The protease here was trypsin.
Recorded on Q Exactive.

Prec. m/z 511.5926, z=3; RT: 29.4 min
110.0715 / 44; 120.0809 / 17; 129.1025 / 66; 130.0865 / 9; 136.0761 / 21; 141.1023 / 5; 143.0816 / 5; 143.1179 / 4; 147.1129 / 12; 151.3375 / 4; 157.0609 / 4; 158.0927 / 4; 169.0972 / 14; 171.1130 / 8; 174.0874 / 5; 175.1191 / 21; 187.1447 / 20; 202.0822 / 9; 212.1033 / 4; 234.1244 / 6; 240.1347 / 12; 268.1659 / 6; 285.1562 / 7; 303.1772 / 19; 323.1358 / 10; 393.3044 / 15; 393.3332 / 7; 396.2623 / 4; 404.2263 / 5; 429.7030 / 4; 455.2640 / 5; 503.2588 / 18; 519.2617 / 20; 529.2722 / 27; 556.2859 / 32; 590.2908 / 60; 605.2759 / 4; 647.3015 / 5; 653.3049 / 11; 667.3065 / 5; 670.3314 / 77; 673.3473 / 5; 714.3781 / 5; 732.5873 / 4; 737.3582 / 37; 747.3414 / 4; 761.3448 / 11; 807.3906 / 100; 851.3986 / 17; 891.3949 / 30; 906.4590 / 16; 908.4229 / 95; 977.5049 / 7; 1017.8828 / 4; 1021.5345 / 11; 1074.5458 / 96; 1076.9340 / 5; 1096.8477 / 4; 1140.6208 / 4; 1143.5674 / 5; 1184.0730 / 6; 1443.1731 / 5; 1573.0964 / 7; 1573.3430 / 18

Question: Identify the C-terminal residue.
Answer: Arginine, symbol R.

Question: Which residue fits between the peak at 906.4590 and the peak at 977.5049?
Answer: Peak-to-peak difference 71.0459; matches alanine (A), residue mass 71.0371.

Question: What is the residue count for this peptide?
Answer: A total of 13 residues.

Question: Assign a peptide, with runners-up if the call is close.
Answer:
1. NSEKPAVHNFSFR 0.99

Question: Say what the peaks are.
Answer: 807.3906 y(6), 1074.5458 y(9), 670.3314 y(5), 110.0715 Imm-H, 556.2859 y(4), 175.1191 y(1), 120.0809 Imm-F, 906.4590 y(7), 169.0972 internal PA, 653.3049 y(5)-NH3, 202.0822 b(2), 171.1130 internal AV, 977.5049 y(8), 268.1659 internal PAV, 141.1023 internal PA-CO, 174.0874 a(2), 396.2623 internal KPAV, 158.0927 y(1)-NH3, 143.1179 internal AV-CO

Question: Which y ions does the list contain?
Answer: y1, y4, y5, y6, y7, y8 and y9.

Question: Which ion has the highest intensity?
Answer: The peak at m/z 807.3906 belongs to y(6), i.e. the last 6 residues (HNFSFR), charge 1+.

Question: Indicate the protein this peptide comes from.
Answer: ATP-binding/permease protein CydC (cydC, A0A0B7GZ69, Treponema phagedenis), residues 344 to 356.

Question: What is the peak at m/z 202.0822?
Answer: Assignment for m/z 202.0822: b(2), i.e. the first 2 residues (NS), charge 1+.